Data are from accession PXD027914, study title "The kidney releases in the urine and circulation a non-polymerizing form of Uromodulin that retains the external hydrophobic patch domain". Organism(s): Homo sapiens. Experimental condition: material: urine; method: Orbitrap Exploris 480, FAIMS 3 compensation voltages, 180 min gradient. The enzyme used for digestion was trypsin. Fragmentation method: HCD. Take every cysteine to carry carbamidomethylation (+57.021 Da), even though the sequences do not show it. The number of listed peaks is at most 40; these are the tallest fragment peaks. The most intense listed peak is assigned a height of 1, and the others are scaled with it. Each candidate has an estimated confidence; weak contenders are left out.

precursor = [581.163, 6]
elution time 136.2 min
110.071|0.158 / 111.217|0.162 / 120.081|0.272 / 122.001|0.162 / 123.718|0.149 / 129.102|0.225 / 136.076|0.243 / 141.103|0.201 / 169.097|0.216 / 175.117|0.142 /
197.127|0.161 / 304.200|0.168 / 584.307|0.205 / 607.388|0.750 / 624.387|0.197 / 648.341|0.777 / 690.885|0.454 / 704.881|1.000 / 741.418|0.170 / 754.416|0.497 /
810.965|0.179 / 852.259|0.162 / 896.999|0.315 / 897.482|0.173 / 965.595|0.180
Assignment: ALDREREPSLQLVLTALDGGTPALSASLPIHIK
ID confidence: 90%
Alternative assignments: nothing close
Modified residues: none
Molecular formula: C154H261N43O48
Monoisotopic mass: 3480.9304 Da
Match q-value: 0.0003
Protein match: Protocadherin gamma-C3 (PCDHGC3, Q9UN70)
Interpreted peaks:
| m/z | ion |
|---|---|
| 704.881 | b(12)²⁺ |
| 648.341 | b(11)²⁺ |
| 607.388 | y(5) |
| 754.416 | b(13)²⁺ |
| 896.999 | b(16)²⁺ |
| 129.102 | y(1)-H2O |
| 169.097 | internal-PA |
| 584.307 | b(10)²⁺ |
| 141.103 | internal-PA-CO |
| 965.595 | y(9) |
| 810.965 | b(14)²⁺ |
| 304.200 | y(5)²⁺ |
| 110.071 | imm(H) |